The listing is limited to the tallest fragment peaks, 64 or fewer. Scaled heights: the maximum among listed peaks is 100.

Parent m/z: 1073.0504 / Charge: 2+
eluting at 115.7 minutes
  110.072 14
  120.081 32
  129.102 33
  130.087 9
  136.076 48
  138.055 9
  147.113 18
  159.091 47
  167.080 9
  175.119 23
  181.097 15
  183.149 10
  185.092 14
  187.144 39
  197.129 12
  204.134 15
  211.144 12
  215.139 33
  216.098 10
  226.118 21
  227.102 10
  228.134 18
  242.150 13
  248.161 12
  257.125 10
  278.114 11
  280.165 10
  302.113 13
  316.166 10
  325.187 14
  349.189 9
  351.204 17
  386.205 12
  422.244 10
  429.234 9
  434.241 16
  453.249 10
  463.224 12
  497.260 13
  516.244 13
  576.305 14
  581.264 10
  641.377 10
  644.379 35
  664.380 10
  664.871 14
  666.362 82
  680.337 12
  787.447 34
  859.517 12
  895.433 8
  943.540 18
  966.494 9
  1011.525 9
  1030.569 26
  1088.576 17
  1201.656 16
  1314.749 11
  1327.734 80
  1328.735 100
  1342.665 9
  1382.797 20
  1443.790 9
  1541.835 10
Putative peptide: VFDTLVQYQANTVPFAFGK, probability 99%
Modified residues: none | Chemical formula: C102H149N23O28 | Theoretical neutral mass: 2144.0942 Da | Precursor mass error: -3.7 ppm | Protein match: Leucine-rich repeat protein (GEV33_011979, A0A8J6H9Y7) | Taxon: Tenebrio molitor | Precursor neutral mass: 2144.086 Da | Residues whose order the peaks leave open: V1-T4, V6-Q7, Q9-V13, P14-F15
Fragment ions: y6 (666.362); imm. Y (136.076); y1-18 (129.102); imm. F (120.081); y1 (147.113); y3 (351.204); y2 (204.134); b5 (576.305); b4 (463.224); int. ANTV (386.205); y4 (422.244); int. PFA (316.166); b8 (966.494); y1-17 (130.087); y12 (1342.665); int. DTLV (429.234)

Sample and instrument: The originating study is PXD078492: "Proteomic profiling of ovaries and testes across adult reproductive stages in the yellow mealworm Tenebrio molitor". Organism of origin: Tenebrio molitor. The sample was digested using trypsin. Peptides were fragmented with HCD and the spectra were recorded on Q Exactive HF.